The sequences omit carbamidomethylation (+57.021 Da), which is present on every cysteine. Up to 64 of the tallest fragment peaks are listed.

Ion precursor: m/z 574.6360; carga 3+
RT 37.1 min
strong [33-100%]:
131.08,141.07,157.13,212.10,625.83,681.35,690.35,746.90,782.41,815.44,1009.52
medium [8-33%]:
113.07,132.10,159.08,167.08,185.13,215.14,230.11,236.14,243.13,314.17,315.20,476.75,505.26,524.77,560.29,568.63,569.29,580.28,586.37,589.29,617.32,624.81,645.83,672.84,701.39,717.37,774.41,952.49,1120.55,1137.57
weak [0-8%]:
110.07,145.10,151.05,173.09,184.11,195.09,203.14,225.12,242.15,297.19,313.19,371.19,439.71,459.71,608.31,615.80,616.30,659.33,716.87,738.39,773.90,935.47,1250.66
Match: GTAIELQGHNDRVQAL
P(correct): 99%
Modified residues: none
Theoretical neutral mass: 1720.8856 Da
Intensity explained: 79%
From protein: WD repeat and FYVE domain-containing protein 2 (WDFY2, Q96P53)
Location: 233-248
Residues whose order the peaks leave open: G1-T2, R12-Q14
Annotated peaks: 110.07 = Imm-H, 131.08 = a2, 132.10 = y1, 141.07 = b2-H2O, 145.10 = int. TA-CO, 159.08 = b2, 173.09 = int. TA, 185.13 = y2-H2O, 195.09 = int. GH, 203.14 = y2, 212.10 = b3-H2O, 215.14 = int. IE-CO, 225.12 = int. IE-H2O, 230.11 = b3, 242.15 = int. LQ, 243.13 = int. IE, 313.19 = y3-H2O, 314.17 = y3-NH3, 371.19 = int. ELQ, 476.75 = y8++, 505.26 = y9++, 560.29 = y10-H2O++, 568.63 = precursor-H2O+++, 569.29 = y10++, 586.37 = y5, 617.32 = y11-NH3++, 625.83 = y11++, 681.35 = y12-H2O++, 690.35 = y12++, 701.39 = y6, 738.39 = y13-NH3++, 746.90 = y13++, 773.90 = y14-NH3++, 774.41 = y14-NH3++ isotope, 782.41 = y14++, 815.44 = y7, 935.47 = y8-NH3, 952.49 = y8, 1009.52 = y9, 1120.55 = y10-NH3, 1137.57 = y10, 1250.66 = y11

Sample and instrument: This sample is of Homo sapiens origin. MS2 fragmentation method: HCD.